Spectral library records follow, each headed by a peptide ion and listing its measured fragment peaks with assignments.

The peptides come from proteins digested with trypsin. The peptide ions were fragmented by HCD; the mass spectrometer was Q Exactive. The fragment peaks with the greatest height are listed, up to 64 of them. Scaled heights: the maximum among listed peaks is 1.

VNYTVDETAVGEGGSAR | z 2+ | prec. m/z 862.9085
127.614:0.05
136.075:0.10 imm Y
169.097:0.02
175.119:0.05 y_1
186.124:0.05 a_2
197.093:0.09 b_2-NH3
214.118:0.65 b_2
237.123:0.05 internal YT-CO
246.156:0.02 y_2
250.118:0.06 internal NY-CO
265.119:0.09 internal YT
278.113:0.08 internal NY
332.161:0.02
346.176:0.07
360.155:0.02 b_3-NH3
360.226:0.03
361.149:0.11
377.182:0.16 b_3
390.208:0.05 y_4
396.223:0.05
433.209:0.08
443.192:0.12
447.231:0.26 y_5
450.236:0.02 a_4
460.218:0.27 b_4-H2O
461.204:0.13 b_4-NH3
478.230:0.17 b_4
479.216:0.06 internal YTVD
514.266:0.02
516.234:0.03
532.282:0.02
542.266:0.02
549.304:0.03 a_5
559.287:0.11 b_5-H2O
560.282:0.07 b_5-H2O isotope
576.277:0.10 y_6
577.292:0.06 b_5
593.260:0.02
631.357:0.02
633.294:0.93 y_7
641.343:0.02
704.291:0.02
732.363:0.42 y_8
803.400:0.41 y_9
821.364:0.02 b_7
845.388:0.03
853.910:0.05 p-H2O^2+
876.378:0.02
904.445:0.45 y_10
922.403:0.02
958.416:0.02
975.439:0.06 b_9-H2O
993.455:0.02 b_9
1015.466:0.04
1033.488:0.32 y_11
1074.504:0.02 b_10-H2O
1130.510:0.08 y_12-H2O
1148.518:1.00 y_12
1247.585:0.49 y_13
1330.603:0.02
1348.636:0.43 y_14
1350.619:0.02
1404.750:0.02
1511.686:0.15 y_15
Confidence in the match: high